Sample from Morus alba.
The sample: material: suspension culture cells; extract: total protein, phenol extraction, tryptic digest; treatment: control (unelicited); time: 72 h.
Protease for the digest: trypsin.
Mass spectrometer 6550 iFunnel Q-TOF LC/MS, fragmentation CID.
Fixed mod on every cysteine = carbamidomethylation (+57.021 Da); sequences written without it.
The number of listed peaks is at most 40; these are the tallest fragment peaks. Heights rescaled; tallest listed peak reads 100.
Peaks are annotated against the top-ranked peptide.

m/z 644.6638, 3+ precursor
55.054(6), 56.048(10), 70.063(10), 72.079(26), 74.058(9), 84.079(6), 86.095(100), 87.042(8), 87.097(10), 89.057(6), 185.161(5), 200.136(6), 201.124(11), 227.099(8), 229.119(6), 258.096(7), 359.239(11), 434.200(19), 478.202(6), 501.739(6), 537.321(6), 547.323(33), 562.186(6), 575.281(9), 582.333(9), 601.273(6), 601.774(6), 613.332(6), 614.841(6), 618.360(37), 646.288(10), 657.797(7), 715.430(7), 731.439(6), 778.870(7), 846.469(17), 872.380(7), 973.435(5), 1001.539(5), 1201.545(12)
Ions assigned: 70.063 = Imm-P, 72.079 = Imm-V, 86.095 = Imm-L/I, 87.097 = Imm-L/I M+1, 201.124 = int LD-CO, 229.119 = int LD, 359.239 = y(3), 434.200 = b(4), 547.323 = y(5), 618.360 = y(6), 646.288 = b(6), 731.439 = y(7), 846.469 = y(8), 872.380 = b(8), 973.435 = b(9), 1201.545 = b(11)
Proposed sequence: YGVNPDPETLDIASTIAR - 99%
Mass error: +3.1 ppm; Matched intensity: 67%; Backbone bonds with an ion: 9 of 17; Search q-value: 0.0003; Measured neutral mass: 1930.970 Da; Stretches of unproven order: Y1-N4, P5-D6, P7-E8, S14-T15, I16-R18